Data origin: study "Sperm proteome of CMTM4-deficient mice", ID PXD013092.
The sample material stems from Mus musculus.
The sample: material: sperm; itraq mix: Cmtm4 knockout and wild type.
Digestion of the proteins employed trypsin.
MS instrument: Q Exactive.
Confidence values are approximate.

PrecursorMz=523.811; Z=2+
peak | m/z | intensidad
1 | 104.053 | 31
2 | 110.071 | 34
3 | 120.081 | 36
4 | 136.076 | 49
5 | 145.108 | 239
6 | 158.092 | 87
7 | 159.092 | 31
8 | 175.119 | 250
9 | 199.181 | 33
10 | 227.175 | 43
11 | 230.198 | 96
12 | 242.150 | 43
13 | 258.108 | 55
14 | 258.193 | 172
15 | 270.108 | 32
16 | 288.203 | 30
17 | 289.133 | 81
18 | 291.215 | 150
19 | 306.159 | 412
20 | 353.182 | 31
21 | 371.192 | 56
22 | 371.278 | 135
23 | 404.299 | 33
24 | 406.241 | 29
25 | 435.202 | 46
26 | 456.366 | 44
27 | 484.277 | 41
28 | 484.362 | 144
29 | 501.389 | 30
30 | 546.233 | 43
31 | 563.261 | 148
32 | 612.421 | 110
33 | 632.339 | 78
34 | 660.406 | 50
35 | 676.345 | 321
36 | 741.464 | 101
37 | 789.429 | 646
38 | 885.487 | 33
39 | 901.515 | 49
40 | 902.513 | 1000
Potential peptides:
* [iTRAQ4plex]-LLLQEMR | 0.99
Intensity explained: 67%; Source protein: Protein SPMIP7 (Spmip7, Q5NC83); Position in protein: 402-408; Taxon: Mus musculus; Residues the ladder does not order: none
Fragment assignments: 104.05 is imm. M, 145.11 is intact tag, 158.09 is y1-NH3, 175.12 is y1, 199.18 is int(LL-CO), 227.18 is int(LL), 230.20 is a1, 242.15 is int(LQ), 258.11 is int(QE), 258.19 is b1, 289.13 is y2-NH3, 306.16 is y2, 353.18 is int(LQE-H2O), 371.19 is int(LQE), 371.28 is b2, 435.20 is y3, 456.37 is a3, 484.28 is int(LLQE), 484.36 is b3, 546.23 is y4-NH3, 563.26 is y4, 612.42 is b4, 676.35 is y5, 741.46 is b5, 789.43 is y6